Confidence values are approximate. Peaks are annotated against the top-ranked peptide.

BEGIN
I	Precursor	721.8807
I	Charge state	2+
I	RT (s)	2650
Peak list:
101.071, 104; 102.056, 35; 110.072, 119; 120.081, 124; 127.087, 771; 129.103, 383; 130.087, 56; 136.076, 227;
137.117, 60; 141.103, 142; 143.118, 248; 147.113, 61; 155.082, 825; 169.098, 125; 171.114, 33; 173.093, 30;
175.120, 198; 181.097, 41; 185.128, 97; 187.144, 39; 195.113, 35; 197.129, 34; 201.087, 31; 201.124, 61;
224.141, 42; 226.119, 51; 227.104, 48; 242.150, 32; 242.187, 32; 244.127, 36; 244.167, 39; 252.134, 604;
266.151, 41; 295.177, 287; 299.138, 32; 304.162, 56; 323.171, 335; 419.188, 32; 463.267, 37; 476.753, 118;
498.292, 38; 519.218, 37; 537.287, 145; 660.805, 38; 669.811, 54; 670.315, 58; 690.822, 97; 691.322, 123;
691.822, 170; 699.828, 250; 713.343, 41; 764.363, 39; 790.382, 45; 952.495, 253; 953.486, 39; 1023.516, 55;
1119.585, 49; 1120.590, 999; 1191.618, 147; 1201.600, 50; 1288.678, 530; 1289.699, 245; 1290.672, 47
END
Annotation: 102.056 imm E, 127.087 a2, 141.103 PA-CO internal, 155.082 b2, 169.098 PA internal, 185.128 y1, 195.113 PP internal, 224.141 a3, 227.104 PE internal, 252.134 b3, 266.151 PPA internal, 295.177 a4, 323.171 b4, 476.753 y8(2+), 498.292 y4, 952.495 y8, 1120.590 y10, 1191.618 y11, 1288.678 y12
Candidate: GPPAPAPEVEELAR(+10) (confidence 0.99)
Mods: a heavy SILAC label on R14
Precursor error: +1.9 ppm
Explained intensity: 59%
Bond coverage: 6 of 13
Protein: Nestin (NES, P48681)
Location: 167-180

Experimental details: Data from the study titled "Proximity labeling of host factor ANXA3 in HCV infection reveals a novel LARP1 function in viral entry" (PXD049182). SILAC-labeled Huh7.5 cells, biotin labeling, streptavidin pull-down of mixed light/heavy lysates, SDS-PAGE and in-gel trypsin digestion; nanoAcquity C18 60 min gradient, Q Exactive DDA top15 HCD. The enzyme used for digestion was trypsin. Instrument: Q Exactive; fragmentation: HCD.